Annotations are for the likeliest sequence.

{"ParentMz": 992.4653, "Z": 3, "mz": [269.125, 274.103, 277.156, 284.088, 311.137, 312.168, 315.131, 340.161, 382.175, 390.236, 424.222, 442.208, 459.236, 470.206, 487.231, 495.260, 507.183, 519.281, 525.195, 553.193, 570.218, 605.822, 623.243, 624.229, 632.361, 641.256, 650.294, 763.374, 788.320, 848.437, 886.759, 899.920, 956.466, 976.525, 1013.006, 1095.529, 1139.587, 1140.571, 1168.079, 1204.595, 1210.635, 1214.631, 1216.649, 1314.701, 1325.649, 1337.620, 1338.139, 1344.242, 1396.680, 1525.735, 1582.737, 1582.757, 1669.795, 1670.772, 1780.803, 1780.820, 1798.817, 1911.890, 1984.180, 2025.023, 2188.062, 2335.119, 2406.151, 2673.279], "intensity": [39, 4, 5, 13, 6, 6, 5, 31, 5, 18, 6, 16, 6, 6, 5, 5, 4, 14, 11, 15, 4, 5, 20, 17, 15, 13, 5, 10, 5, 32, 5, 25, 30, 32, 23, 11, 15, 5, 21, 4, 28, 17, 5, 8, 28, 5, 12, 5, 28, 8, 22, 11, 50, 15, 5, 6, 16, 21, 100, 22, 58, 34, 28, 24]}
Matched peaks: 269.125 PGN internal, 274.103 a3, 277.156 YL internal, 284.088 b3-18, 311.137 FY internal, 340.161 PGNA internal, 382.175 AFY internal, 390.236 y4, 424.222 FYL internal, 487.231 PGNAF internal, 495.260 AFYL internal, 519.281 y5, 553.193 b6-17, 570.218 b6, 605.822 y11^2, 623.243 b7-18, 624.229 b7-17, 632.361 y6, 641.256 b7, 650.294 PGNAFY internal, 763.374 y14^2, 788.320 b8, 848.437 y8, 899.920 y17^2, 956.466 y18^2, 976.525 y9, 1013.006 y19^2, 1139.587 y10, 1168.079 y21^2, 1210.635 y11, 1325.649 y12, 1396.680 y13, 1525.735 y14, 1582.757 y15, 1669.795 y16, 1780.820 y17-18, 1798.817 y17, 1911.890 y18, 2025.023 y19, 2188.062 y20, 2335.119 y21, 2406.151 y22
Proposed peptide: EGDPGNAFYLLESGEADAYKTDIEGSVK [0.99]
PTMs: none
Monoisotopic mass: 2974.3720 Da
Mass error: +0.7 ppm
Intensity explained: 72%
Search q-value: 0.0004
Observed mass: 2974.374 Da
Order not shown by the fragments: E1-N6, T21-D22, G25-K28

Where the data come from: Organism(s): Verticillium dahliae JR2. The study characterises the four velvet proteins of the plant-pathogenic fungus Verticillium dahliae (Vel1, Vel2, Vel3, Vos1) in development, secondary metabolism and tomato infection. For the proteomics part, GFP-tagged velvet proteins were affinity-purified from vegetative mycelium with GFP-Trap beads and compared with free GFP and wild-type controls to find interaction partners. The sample: strain: JR2; material: mycelium; medium: potato dextrose medium; time: 72 h growth; extract: GFP-Trap affinity pull-down. The sample was digested using trypsin. Data were collected on Q Exactive HF. Peaks come from MaxQuant's processed lists, in which most multiply charged fragments are given as 1+.